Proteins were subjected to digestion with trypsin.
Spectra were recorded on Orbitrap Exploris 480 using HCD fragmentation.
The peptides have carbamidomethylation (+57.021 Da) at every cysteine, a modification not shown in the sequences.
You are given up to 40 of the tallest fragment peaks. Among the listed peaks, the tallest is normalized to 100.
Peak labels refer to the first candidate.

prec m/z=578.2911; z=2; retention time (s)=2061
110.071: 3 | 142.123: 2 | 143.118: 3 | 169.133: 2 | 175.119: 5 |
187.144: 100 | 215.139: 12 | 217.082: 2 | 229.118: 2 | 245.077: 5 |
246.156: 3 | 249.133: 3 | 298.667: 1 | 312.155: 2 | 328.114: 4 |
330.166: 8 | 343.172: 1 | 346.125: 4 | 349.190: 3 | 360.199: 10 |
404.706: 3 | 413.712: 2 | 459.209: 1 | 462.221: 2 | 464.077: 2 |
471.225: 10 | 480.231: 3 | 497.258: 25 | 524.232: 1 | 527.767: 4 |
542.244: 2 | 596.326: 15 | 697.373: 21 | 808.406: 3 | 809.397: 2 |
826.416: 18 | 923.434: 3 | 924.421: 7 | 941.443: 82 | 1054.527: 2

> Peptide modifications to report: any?
Modifications to report: none.

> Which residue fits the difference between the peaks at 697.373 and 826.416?
gap=129.043; residue=glutamate (E); residue mass=129.043

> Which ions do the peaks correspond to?
mz,ion
175.119,y1
246.156,y2
360.199,y3
497.258,y4
596.326,y5
298.667,y5++
697.373,y6
349.190,y6++
826.416,y7
413.712,y7++
941.443,y8
471.225,y8++
1054.527,y9
527.767,y9++
215.139,b2
330.166,b3
459.209,b4
343.172,y3-NH3
480.231,y4-NH3
808.406,y7-H2O
809.397,y7-NH3
404.706,y7-H2O++
923.434,y8-H2O
924.421,y8-NH3
462.221,y8-H2O++
312.155,b3-H2O
542.244,b5-H2O
187.144,a2
217.082,int DE-CO
229.118,int ID
245.077,int DE
328.114,int DET-H2O
346.125,int DET
110.071,imm(H)

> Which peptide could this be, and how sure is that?
TIDETVHNAR [99%]

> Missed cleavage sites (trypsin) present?
No, none.